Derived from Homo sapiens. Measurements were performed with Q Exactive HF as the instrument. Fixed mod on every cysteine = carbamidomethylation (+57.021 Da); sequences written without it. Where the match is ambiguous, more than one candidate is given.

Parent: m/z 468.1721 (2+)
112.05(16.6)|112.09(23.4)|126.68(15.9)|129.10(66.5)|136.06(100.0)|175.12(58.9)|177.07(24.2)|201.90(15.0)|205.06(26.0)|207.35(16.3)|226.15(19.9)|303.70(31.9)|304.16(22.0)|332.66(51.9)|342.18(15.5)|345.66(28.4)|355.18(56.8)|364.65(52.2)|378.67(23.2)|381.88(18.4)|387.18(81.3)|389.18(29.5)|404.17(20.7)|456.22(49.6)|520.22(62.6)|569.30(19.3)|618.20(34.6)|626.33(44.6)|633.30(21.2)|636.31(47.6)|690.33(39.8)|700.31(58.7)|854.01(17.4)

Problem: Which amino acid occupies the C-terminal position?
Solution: Arginine [R].

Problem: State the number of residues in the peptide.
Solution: Residues: 7.

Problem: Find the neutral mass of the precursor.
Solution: From (m/z − 1.00728) × 2 we get 934.330 Da.

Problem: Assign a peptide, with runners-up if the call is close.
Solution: M[Oxidation]GLS[Phospho]M[Oxidation]ER
Confidence in the match: 0.99

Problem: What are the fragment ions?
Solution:
175.12: y1
304.16: y2
618.20: y4
205.06: b2
520.22: y4-H3PO4
633.30: y5-H3PO4
690.33: y6-H3PO4
345.66: y6-H3PO4++
387.18: b4-H3PO4
177.07: a2
112.09: Imm-R-NH3

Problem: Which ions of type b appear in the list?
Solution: b2.

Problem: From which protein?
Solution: Heterogeneous nuclear ribonucleoprotein M (HNRNPM, P52272), residues 525 to 531.

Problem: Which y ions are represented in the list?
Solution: y1, y2 and y4.